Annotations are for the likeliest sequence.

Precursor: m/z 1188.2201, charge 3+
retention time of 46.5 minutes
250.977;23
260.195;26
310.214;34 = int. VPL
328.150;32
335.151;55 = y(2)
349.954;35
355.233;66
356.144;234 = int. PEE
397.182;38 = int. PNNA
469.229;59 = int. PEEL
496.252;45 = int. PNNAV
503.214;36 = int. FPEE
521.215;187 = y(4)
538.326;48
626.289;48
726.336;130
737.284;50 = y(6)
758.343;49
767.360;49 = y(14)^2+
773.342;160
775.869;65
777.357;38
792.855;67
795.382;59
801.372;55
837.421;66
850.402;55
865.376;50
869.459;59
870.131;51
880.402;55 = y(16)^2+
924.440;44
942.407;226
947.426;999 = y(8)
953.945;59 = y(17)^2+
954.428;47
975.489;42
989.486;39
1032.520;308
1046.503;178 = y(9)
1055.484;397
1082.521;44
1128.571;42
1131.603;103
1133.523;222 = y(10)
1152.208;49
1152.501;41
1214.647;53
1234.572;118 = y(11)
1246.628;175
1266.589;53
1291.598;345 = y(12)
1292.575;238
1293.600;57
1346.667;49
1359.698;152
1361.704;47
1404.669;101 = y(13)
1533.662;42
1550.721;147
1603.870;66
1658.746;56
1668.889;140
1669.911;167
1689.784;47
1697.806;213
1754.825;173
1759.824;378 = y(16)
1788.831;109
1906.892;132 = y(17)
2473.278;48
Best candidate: [Acetyl]-MSPWDM[Oxidation]ELIPNNAVFPEELGTSVPLTDGEC[Carbamidomethyl]R
Chance of being right: 0.80
Competing matches: [Acetyl]-M[Oxidation]SPWDMELIPNNAVFPEELGTSVPLTDGEC[Carbamidomethyl]R (0.10)
Same sequence; the site is what is uncertain.
Protein: PH-interacting protein (PHIP, Q8WWQ0) | Protein positions: 1115-1145 | Measured neutral mass: 3561.638 Da

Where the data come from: Source species: Homo sapiens. Recorded for this sample: run type: fraction series; strain: MHCC97H; material: cells; health: hepatocellular carcinoma; method: Q Exactive, data-dependent LC-MS/MS; fraction: fraction 9. Fragmentation was done with HCD.